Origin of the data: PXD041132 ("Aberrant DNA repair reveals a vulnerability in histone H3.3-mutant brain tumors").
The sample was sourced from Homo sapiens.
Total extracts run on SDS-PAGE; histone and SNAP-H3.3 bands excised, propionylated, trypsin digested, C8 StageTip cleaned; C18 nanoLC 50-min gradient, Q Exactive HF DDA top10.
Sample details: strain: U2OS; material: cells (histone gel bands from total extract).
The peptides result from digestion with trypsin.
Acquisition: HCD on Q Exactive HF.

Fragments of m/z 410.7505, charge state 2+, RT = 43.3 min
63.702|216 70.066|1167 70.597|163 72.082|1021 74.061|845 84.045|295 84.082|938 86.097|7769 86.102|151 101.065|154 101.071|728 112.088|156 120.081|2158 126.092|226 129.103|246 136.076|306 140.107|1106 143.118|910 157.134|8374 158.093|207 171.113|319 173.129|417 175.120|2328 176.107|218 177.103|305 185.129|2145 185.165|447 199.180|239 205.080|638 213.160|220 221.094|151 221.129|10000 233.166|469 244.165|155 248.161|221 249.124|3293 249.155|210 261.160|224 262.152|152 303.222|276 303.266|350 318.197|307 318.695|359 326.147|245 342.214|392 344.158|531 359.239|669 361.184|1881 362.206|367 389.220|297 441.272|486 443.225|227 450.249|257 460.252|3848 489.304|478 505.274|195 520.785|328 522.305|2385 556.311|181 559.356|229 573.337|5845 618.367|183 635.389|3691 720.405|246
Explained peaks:
- y(2) +TK, 248.16
- y(4) +GK(prop), 489.30
- y(5)++ +F, 318.70
- b(2) +AI, 185.13
- b(4) +FG, 389.22
- b(5) +K(prop), 573.34
- y(1)-H2O, 129.10
- y(5)-H2O, 618.37
- b(5)-NH3, 556.31
- a(2), 157.13
- imm T, 74.06
- imm K-NH3, 84.08
- imm L/I, 86.10
- imm F, 120.08
Peptide call: AIFGK(prop)TK
Estimated confidence: 85%
Mods: propionylation on K5
Formula: C39H65N9O10
Share of listed intensity explained: 41%
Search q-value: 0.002
Protein match: Nucleoside diphosphate kinase homolog 7 (NME7, Q9Y5B8)
Measured neutral mass: 819.486 Da
Stretches of unproven order: A1-I2, T6-K7